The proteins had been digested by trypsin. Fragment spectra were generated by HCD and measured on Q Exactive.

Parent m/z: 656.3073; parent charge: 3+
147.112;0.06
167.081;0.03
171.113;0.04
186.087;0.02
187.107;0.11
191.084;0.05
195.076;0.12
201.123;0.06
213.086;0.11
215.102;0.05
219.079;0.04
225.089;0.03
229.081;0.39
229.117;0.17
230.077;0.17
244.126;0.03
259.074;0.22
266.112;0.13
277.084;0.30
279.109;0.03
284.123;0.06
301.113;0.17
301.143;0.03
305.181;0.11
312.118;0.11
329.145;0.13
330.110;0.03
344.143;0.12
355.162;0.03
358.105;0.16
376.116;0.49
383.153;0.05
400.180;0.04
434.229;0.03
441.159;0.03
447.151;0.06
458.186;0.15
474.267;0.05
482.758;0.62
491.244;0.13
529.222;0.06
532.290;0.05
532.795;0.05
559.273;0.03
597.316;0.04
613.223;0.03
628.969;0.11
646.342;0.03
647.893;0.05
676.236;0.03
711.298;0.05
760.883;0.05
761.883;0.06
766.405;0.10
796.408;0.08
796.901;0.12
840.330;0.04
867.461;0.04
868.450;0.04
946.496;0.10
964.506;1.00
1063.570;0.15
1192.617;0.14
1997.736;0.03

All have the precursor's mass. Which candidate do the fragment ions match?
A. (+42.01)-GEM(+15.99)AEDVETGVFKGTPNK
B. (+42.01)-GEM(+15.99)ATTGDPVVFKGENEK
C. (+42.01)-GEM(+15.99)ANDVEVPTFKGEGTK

C
Ion types: b and y; matched: 7 for A, 6 for B and 16 for C.

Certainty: 0.99
Peaks accounted for: 147.112 is y(1), 186.087 is int(AN), 187.107 is int(DV-CO), 191.084 is int(M(+15.99)A-CO), 201.123 is int(VE-CO), 215.102 is int(DV), 219.079 is int(M(+15.99)A), 229.081 is b(2), 229.117 is int(VE), 230.077 is int(ND), 259.074 is int(EM(+15.99)-H2O), 277.084 is int(EM(+15.99)), 301.113 is int(AND), 305.181 is y(3), 312.118 is b(3)-CH4SO, 329.145 is int(NDV), 344.143 is int(DVE), 358.105 is b(3)-H2O, 376.116 is b(3), 383.153 is b(4)-CH4SO, 400.180 is int(ANDV), 447.151 is b(4), 458.186 is int(NDVE), 474.267 is int(PTFK), 482.758 is y(9)^2+, 491.244 is y(5), 532.290 is y(10)^2+, 532.795 is y(10)^2+ 13C, 646.342 is y(12)^2+, 760.883 is y(14)^2+, 766.405 is y(7), 796.408 is y(15)^2+, 840.330 is b(8)-CH4SO, 867.461 is y(8), 946.496 is y(9)-H2O, 964.506 is y(9), 1063.570 is y(10), 1192.617 is y(11)